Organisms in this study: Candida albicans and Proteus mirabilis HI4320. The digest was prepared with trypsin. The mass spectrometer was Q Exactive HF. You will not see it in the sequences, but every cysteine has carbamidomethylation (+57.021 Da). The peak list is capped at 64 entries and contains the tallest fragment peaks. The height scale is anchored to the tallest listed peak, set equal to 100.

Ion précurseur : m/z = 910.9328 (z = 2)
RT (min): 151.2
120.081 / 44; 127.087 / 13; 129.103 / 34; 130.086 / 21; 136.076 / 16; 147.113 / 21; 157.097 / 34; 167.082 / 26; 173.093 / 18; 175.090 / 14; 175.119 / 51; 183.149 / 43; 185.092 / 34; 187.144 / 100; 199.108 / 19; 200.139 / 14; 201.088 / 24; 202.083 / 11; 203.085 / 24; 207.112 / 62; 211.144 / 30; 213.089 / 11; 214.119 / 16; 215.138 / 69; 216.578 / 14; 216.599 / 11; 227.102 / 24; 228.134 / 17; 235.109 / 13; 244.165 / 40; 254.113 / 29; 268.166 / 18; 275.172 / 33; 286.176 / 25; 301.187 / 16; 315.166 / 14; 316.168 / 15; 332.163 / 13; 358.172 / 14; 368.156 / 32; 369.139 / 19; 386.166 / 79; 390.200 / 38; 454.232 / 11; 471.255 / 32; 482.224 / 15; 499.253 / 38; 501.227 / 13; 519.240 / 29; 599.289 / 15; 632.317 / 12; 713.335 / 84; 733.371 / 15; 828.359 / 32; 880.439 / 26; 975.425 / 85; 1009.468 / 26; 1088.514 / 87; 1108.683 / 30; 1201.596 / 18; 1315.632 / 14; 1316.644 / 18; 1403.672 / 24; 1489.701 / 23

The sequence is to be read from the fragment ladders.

Precursor neutral mass is 1819.851 Da (m/z 910.9328, charge state 2+).

We read the y series from the C-terminus, starting from water plus a proton (19.018):
y1 175.119: +156.101 = R
y? 599.289: +424.170 = residues left unassigned
y? 713.335: +114.046 = N
y? 828.359: +115.024 = D
y? 975.425: +147.066 = F
y? 1088.514: +113.089 = L/I
y? 1201.596: +113.082 = L/I
y? 1315.632: +114.036 = N
y? 1489.701: +174.069 = tentatively S + S
The last y ion falls 331.16 short of MH+, which corresponds to residues left unassigned

b ions read from the N-terminal end; the starting point is a proton (1.007):
b2 235.109: +234.102 = tentatively A + Y, or F + S, or H + P, order unknown
b3 332.163: +97.054 = P

Putting the steps together: (234.102 Da)P(174.069 Da)NLLFDN(424.170 Da)R. This is not a full sequence. Each L may be isoleucine.

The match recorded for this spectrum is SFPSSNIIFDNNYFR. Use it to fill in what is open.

- SF: calculated 234.100, observed 234.102
- SS: calculated 174.064, observed 174.069
- NYF: calculated 424.175, observed 424.170
Peptide mass: 1819.853 Da (calculated).

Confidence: confident, 99%
Assignments: 120.081 Imm-F | 136.076 Imm-Y | 175.119 y1 | 207.112 a2 | 235.109 b2 | 315.166 int(SNI) | 332.163 b3 | 386.166 int(PSSN) | 499.253 int(PSSNI) | 599.289 y4 | 713.335 y5 | 828.359 y6 | 975.425 y7 | 1088.514 y8 | 1201.596 y9 | 1315.632 y10 | 1316.644 y10 iso1 | 1489.701 y12